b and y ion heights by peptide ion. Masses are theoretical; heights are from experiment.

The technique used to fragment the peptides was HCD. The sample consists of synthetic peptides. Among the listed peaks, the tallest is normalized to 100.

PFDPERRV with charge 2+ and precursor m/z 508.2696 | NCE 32
118.086 , 2 y1
245.128 , 4 b2
274.187 , 2 y2
328.696 , 100 y5++
360.155 , 15 b3
386.209 , 3 y6++
430.288 , 5 y3
449.730 , 3 b7++
459.743 , 2 y7++
586.251 , 4 b5
656.384 , 7 y5
771.411 , 1 y6
918.479 , 2 y7

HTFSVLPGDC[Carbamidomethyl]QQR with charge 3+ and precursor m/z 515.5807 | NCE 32
175.119 , 16 y1
239.114 , 13 b2
303.178 , 4 y2
386.182 , 6 b3
430.688 , 100 y7++
473.214 , 11 b4
572.283 , 31 b5
591.267 , 19 y4
685.367 , 14 b6
706.294 , 11 y5
763.315 , 40 y6
860.368 , 74 y7

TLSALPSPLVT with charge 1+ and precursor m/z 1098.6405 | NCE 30
215.139 , 21 b2
219.134 , 8 y2
302.171 , 10 b3
373.208 , 32 b4
429.271 , 98 y4
486.292 , 20 b5
516.303 , 6 y5
613.356 , 100 y6
670.377 , 4 b7
726.440 , 14 y7
880.514 , 3 b9
979.582 , 3 b10

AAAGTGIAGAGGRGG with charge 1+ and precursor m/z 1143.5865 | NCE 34
289.162 , 18 y3
346.183 , 14 y4
403.205 , 47 y5
429.209 , 56 b6
474.242 , 28 y6
531.263 , 58 y7
542.293 , 49 b7
602.300 , 56 y8
613.330 , 19 b8
670.352 , 32 b9
715.385 , 17 y9
741.389 , 19 b10
772.406 , 44 y10
930.475 , 22 y12
1001.512 , 19 y13
1011.533 , 100 b13
1068.554 , 19 b14

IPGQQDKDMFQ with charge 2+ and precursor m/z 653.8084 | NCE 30
147.076 , 48 y1
211.144 , 6 b2
268.166 , 2 b3
294.145 , 24 y2
396.224 , 3 b4
425.185 , 2 y3
441.719 , 2 b8++
507.240 , 4 b9++
580.774 , 5 b10++
597.266 , 100 y10++
639.310 , 4 b6
668.307 , 4 y5
767.405 , 2 b7
783.334 , 6 y6
882.432 , 6 b8
911.393 , 5 y7
1013.472 , 10 b9
1096.473 , 14 y9
1160.541 , 10 b10
1193.526 , 6 y10

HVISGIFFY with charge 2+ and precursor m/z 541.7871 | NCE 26
182.081 , 30 y1
237.135 , 3 b2
304.182 , 2 b6++
329.150 , 43 y2
350.219 , 2 b3
377.716 , 6 b7++
437.251 , 2 b4
451.250 , 3 b8++
476.218 , 3 y3
494.272 , 4 b5
607.356 , 41 b6
754.425 , 100 b7
901.493 , 27 b8

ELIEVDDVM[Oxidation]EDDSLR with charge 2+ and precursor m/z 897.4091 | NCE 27
175.119 , 6 y1
243.134 , 100 b2
288.203 , 3 y2
356.218 , 22 b3
375.235 , 9 y3
485.261 , 29 b4
490.262 , 9 y4
584.329 , 9 b5
605.289 , 11 y5
605.748 , 2 y10++
655.282 , 9 y11++
699.356 , 2 b6
719.804 , 6 y12++
734.332 , 17 y6
776.346 , 16 y13++
814.383 , 5 b7
881.367 , 40 y7
913.451 , 3 b8
980.435 , 17 y8
1060.487 , 2 b9
1095.462 , 27 y9
1210.489 , 94 y10
1309.558 , 51 y11
1438.600 , 50 y12
1551.684 , 8 y13

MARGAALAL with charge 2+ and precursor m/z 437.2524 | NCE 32
132.102 , 60 y1
203.139 , 33 y2
359.186 , 5 b3
487.245 , 4 b5
558.282 , 69 b6
671.366 , 100 b7
742.403 , 51 b8

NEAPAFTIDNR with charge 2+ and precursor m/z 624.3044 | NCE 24
244.093 , 53 b2
289.162 , 5 y2
315.130 , 44 b3
404.189 , 2 y3
467.243 , 33 y8++
502.762 , 18 y9++
517.273 , 3 y4
618.321 , 8 y5
630.288 , 2 b6
765.389 , 7 y6
836.426 , 5 y7
933.479 , 100 y8
1004.516 , 18 y9